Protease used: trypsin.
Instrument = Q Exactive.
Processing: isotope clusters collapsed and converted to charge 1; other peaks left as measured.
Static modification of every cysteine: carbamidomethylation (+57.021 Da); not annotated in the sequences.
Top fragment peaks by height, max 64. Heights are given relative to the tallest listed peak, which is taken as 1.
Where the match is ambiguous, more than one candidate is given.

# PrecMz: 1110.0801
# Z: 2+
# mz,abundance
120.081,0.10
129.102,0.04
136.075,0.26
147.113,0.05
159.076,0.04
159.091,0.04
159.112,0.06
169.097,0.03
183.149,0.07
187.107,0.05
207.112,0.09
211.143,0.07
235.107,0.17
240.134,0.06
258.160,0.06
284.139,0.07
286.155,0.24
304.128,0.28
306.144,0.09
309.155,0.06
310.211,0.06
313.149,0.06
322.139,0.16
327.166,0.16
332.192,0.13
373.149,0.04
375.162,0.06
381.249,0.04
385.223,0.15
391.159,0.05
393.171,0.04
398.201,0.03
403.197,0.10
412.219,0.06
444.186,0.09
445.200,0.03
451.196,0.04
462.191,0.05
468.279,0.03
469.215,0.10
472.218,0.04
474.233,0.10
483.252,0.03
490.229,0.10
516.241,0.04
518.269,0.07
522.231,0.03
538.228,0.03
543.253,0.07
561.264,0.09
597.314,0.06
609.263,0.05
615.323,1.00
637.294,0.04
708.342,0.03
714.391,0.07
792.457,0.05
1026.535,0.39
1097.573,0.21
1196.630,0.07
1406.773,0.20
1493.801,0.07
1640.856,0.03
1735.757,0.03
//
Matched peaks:
ion	m/z
y5	615.323
y9	1026.535
b3-18	304.128
imm Y	136.075
y10	1097.573
y13	1406.773
b2	235.107
b3	322.139
y3	332.192
imm F	120.081
b4-18	403.197
b5-18	490.229
internal PWGQ	469.215
b6-18	561.264
a2	207.112
internal SAF	306.144
y11	1196.630
y14	1493.801
internal PI-28	183.149
y6	714.391
internal PI	211.143
y4	518.269
internal PW	284.139
internal PSQ	313.149
internal PIV	310.211
internal SV-28	159.112
internal PSQV	412.219
internal SV	187.107
y1	147.113
internal PIVA	381.249
imm W	159.091
y1-18	129.102
internal AS	159.076
y15	1640.856
internal AP	169.097
Top hit: YASVSAFSPIVAPSQVPWGQK
Probability correct: 0.99
Formula: C104H155N25O29
Calculated monoisotopic mass: 2218.1423 Da
Mass error: +1.5 ppm
Backbone bonds with an ion: 13 of 20
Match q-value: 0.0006
Observed mass: 2218.146 Da
Residues whose order the peaks leave open: Y1-A2, V4-A6, P9-I10, P13-Q15, G19-Q20